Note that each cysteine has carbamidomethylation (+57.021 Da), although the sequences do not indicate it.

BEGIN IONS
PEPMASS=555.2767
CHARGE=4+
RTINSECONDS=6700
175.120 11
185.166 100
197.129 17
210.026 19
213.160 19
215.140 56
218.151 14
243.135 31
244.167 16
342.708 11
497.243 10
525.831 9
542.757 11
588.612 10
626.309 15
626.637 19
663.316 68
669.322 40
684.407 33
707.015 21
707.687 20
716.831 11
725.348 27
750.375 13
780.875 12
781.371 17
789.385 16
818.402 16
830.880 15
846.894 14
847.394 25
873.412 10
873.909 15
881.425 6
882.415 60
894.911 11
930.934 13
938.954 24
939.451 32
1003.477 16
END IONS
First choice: no peptide assigned
Observed mass: 2217.078 Da

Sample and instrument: Digestion was done with trypsin. The mass spectrometer used for acquisition was Q Exactive.